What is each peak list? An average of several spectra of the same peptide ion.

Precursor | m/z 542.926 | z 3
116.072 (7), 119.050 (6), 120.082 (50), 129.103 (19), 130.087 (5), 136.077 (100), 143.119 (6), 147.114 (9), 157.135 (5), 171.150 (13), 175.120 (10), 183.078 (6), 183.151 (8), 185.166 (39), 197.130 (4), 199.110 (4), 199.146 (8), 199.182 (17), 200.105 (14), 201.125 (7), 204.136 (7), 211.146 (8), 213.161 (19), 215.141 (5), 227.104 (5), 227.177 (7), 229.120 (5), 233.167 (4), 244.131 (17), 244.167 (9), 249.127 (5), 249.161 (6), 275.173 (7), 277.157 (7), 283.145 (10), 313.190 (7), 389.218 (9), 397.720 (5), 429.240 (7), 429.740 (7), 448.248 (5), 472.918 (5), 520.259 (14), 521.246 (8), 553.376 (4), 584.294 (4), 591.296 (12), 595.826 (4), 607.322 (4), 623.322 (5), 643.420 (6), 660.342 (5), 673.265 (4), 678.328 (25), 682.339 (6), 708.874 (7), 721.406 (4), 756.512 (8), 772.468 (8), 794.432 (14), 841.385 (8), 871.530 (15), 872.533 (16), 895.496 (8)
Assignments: Imm-F at 120.082 | y1-H2O at 129.103 | y1-NH3 at 130.087 | Imm-Y at 136.077 | y1 at 147.114 | b2-NH3 at 183.078 | b2 at 200.105 | y2 at 204.136 | int(LY-CO) at 249.161 | y3 at 275.173 | int(LY) at 277.157 | b3 at 313.190 | y4 at 389.218 | y5 at 520.259 | y6 at 591.296 | b5 at 623.322 | y7 at 678.328
Matches:
1. AQLYFYYSAMNAGK, very high
Modified residues: none
Formula: C76H107N17O21S
Calculated mass: 1625.7548 Da
Cleavages seen: 10 of 13
Residues the ladder does not order: A1-Q2, Y4-F5

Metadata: The sample was sourced from Escherichia coli. MS2 fragmentation method: HCD.